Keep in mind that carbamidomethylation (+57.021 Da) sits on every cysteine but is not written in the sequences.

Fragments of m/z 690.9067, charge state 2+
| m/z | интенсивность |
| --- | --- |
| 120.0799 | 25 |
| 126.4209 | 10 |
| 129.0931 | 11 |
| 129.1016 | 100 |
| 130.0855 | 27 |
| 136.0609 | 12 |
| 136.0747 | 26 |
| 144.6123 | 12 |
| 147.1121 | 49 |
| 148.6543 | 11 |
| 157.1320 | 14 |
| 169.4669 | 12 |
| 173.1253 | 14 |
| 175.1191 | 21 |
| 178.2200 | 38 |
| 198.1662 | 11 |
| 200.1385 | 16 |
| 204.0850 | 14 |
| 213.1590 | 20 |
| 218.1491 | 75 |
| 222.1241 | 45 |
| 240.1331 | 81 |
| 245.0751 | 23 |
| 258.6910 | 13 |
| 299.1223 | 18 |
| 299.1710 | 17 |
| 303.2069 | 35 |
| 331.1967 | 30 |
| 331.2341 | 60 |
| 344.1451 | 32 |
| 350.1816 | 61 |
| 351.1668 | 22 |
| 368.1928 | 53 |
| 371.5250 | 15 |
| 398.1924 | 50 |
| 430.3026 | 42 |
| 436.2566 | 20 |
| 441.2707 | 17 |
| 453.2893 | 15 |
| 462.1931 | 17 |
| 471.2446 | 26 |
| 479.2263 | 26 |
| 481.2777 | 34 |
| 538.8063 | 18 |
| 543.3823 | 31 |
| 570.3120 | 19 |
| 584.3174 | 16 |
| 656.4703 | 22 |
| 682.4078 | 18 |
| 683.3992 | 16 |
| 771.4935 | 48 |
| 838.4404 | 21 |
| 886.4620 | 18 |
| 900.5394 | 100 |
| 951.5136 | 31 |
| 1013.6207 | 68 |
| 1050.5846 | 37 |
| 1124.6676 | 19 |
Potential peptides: {"[Gln->pyro-Glu]-QKQLEDILVLAK": "confident"}
Explained intensity: 64%; Backbone bonds with an ion: 10 of 11; Source protein: Microtubule-actin cross-linking factor 1, isoforms 6/7 (MACF1, O94854); Taxon: Homo sapiens
Fragment matches: 129.1016 -> y_1-H2O+; 130.0855 -> y_1-NH3+; 147.1121 -> y_1+; 200.1385 -> y_2-H2O+; 213.1590 -> internal LV; 218.1491 -> y_2+; 222.1241 -> b_2-H2O+; 240.1331 -> b_2+; 245.0751 -> internal ED; 331.2341 -> y_3+; 350.1816 -> b_3-H2O+; 351.1668 -> b_3-NH3+; 368.1928 -> b_3+; 430.3026 -> y_4+; 441.2707 -> internal DILV; 471.2446 -> internal LEDI; 481.2777 -> b_4+; 543.3823 -> y_5+; 656.4703 -> y_6+; 771.4935 -> y_7+; 838.4404 -> b_7+; 900.5394 -> y_8+; 951.5136 -> b_8+; 1013.6207 -> y_9+; 1050.5846 -> b_9+; 1124.6676 -> y_10-NH3+

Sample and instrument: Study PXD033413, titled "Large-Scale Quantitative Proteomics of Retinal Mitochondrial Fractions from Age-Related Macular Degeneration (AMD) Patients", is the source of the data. This sample is of Homo sapiens origin. Sample conditions: material: retinal pigment epithelium, organelle-enriched fraction; clinical group: no AMD (Minnesota Grading System stage 1). The peptides result from digestion with trypsin. The data come from Orbitrap Fusion Lumos.